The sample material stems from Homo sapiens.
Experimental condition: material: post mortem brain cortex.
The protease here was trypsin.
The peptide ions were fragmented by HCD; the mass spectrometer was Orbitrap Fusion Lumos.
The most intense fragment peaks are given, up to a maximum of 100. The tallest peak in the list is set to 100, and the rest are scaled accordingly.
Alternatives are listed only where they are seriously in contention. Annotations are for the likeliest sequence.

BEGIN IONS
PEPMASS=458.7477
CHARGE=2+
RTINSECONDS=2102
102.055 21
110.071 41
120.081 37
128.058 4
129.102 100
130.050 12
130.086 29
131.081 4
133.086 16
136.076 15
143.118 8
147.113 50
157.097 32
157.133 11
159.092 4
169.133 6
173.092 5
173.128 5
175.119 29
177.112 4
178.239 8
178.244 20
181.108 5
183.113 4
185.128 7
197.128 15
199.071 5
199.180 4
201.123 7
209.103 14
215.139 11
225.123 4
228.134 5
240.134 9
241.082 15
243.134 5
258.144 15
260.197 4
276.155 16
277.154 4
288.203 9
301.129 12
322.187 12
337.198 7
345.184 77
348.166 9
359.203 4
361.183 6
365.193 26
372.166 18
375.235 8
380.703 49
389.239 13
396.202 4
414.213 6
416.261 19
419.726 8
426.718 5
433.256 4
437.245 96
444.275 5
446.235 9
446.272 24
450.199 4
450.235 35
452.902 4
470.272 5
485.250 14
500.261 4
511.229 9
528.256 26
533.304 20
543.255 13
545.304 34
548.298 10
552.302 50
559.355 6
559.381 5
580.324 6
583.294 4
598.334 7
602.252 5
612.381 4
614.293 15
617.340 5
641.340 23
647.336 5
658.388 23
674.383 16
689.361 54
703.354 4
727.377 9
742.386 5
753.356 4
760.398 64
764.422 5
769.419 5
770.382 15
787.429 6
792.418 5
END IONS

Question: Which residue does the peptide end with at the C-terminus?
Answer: K, lysine.

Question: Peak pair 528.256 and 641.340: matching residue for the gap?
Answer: Subtraction gives 113.084, which matches the residue mass of leucine or isoleucine (L/I) (113.084).

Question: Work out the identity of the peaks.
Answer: 147.113 y1 | 276.155 y2 | 389.239 y3 | 552.302 y4 | 689.361 y5 | 345.184 y5^2+ | 760.398 y6 | 380.703 y6^2+ | 157.097 b1 | 228.134 b2 | 365.193 b3 | 528.256 b4 | 641.340 b5 | 770.382 b6 | 130.086 y1-17 | 258.144 y2-18 | 742.386 y6-18 | 129.102 a1 | 337.198 a3 | 500.261 a4 | 450.235 precursor-17^2+ | 181.108 int. AH-28 | 209.103 int. AH | 215.139 int. LE-28 | 225.123 int. LE-18 | 243.134 int. LE | 277.154 int. YL | 301.129 int. HY | 372.166 int. AHY | 414.213 int. HYL | 485.250 int. AHYL | 543.255 int. HYLE | 102.055 imm E | 110.071 imm H | 136.076 imm Y

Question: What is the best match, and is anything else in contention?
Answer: [Carbamyl]-LAHYLEK
Match probability: 85%